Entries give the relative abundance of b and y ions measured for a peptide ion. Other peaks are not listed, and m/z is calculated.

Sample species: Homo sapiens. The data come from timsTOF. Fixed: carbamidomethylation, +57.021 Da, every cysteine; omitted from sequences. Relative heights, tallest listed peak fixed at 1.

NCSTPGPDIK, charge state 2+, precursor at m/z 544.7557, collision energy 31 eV
• 260.197 → 0.38 = y2
• 275.081 → 0.52 = b2
• 472.277 → 0.25 = y4
• 529.298 → 0.04 = y5
• 617.235 → 0.33 = b6
• 626.351 → 1.00 = y6
• 727.398 → 0.23 = y7
• 814.430 → 0.65 = y8
• 974.461 → 0.23 = y9

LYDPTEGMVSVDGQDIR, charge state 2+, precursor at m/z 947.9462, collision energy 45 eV
• 392.182 → 0.72 = b3
• 703.337 → 0.67 = y6
• 719.325 → 1.00 = b6
• 889.437 → 0.66 = y8
• 988.506 → 0.15 = y9
• 1176.568 → 0.28 = y11

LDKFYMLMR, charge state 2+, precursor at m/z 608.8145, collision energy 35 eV
• 357.213 → 0.20 = b3
• 419.243 → 0.14 = y3
• 504.282 → 0.29 = b4
• 550.284 → 0.56 = y4
• 667.345 → 0.18 = b5
• 713.347 → 1.00 = y5
• 860.416 → 0.72 = y6
• 988.511 → 0.26 = y7
• 1103.538 → 0.26 = y8

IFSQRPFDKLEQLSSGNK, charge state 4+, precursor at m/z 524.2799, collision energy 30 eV
• 405.209 → 0.61 = y4
• 492.241 → 1.00 = y5
• 552.306 → 0.65 = y10^2
• 560.301 → 0.30 = b9^2
• 605.325 → 0.44 = y6
• 733.384 → 0.62 = y7
• 745.394 → 0.77 = b12^2
• 862.427 → 0.31 = y8
• 975.511 → 0.84 = y9

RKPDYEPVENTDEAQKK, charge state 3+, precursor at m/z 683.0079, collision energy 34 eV
• 302.177 → 0.62 = y5^2
• 443.725 → 0.68 = b7^2
• 474.303 → 0.39 = y4
• 493.259 → 0.33 = b8^2
• 497.283 → 0.52 = b4
• 531.757 → 0.49 = y9^2
• 557.780 → 1.00 = b9^2
• 603.346 → 0.65 = y5
• 614.801 → 0.56 = b10^2
• 629.817 → 0.43 = y11^2
• 660.346 → 0.53 = b5
• 665.325 → 0.63 = b11^2
• 718.373 → 0.41 = y6
• 787.360 → 0.16 = b13^2
• 789.389 → 0.32 = b6
• 819.421 → 0.12 = y7
• 833.384 → 0.79 = y14^2
• 933.464 → 0.39 = y8
• 1062.506 → 0.33 = y9
• 1114.553 → 0.16 = b9
• 1228.596 → 0.12 = b10

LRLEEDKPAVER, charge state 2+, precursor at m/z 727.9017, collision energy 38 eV
• 512.319 → 0.65 = b4
• 571.320 → 0.79 = y5
• 641.362 → 1.00 = b5
• 699.415 → 0.23 = y6
• 756.389 → 0.59 = b6
• 814.442 → 0.36 = y7

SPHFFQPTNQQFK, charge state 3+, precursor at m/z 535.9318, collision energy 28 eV
• 235.113 → 0.45 = b4^2
• 294.181 → 0.25 = y2
• 322.151 → 0.16 = b3
• 372.677 → 0.52 = b6^2
• 422.240 → 0.27 = y3
• 431.725 → 0.19 = y7^2
• 469.219 → 0.28 = b4
• 550.298 → 0.34 = y4
• 616.288 → 0.28 = b5
• 664.341 → 0.13 = y5
• 730.341 → 0.21 = b12^2
• 744.346 → 0.29 = b6
• 765.389 → 0.36 = y6
• 862.442 → 1.00 = y7

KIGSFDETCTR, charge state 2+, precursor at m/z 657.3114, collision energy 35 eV
• 648.335 → 0.86 = b6
• 666.288 → 1.00 = y5
• 777.378 → 0.54 = b7
• 781.315 → 0.58 = y6
• 928.383 → 0.58 = y7
• 1015.415 → 0.53 = y8
• 1072.436 → 0.23 = y9
• 1185.521 → 0.79 = y10

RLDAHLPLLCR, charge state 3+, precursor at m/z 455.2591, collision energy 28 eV
• 385.219 → 0.37 = b3
• 448.234 → 0.66 = y3
• 456.257 → 0.33 = b4
• 561.318 → 0.85 = y4
• 593.315 → 1.00 = b5
• 658.370 → 0.92 = y5
• 771.455 → 0.35 = y6